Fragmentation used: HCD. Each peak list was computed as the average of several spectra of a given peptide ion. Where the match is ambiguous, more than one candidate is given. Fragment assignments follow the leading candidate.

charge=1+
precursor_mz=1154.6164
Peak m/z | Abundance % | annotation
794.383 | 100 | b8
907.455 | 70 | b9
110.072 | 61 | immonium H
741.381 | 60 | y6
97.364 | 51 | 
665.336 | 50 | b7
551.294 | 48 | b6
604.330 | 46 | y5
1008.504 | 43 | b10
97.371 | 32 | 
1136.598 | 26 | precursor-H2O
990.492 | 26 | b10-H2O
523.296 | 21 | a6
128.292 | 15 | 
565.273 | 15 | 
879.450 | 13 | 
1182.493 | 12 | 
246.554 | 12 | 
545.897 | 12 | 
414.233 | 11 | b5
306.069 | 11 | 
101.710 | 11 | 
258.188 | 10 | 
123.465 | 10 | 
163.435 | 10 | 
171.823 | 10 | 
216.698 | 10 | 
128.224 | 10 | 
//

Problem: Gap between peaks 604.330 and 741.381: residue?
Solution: Measured gap 137.051 versus residue mass 137.059: a match to histidine (H).

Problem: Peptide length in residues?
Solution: Residues: 11.

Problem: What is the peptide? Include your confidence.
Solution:
  ISAAAHNELTK, 99%

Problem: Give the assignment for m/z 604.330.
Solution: That peak, m/z 604.330, is y5: the last 5 residues (NELTK), charge 1+.

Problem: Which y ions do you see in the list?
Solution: y5 and y6.

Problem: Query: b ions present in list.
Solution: b5, b6, b7, b8, b9 and b10.

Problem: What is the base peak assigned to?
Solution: The ion at m/z 794.383 is b8, corresponding to the first 8 residues (ISAAAHNE), charge 1+.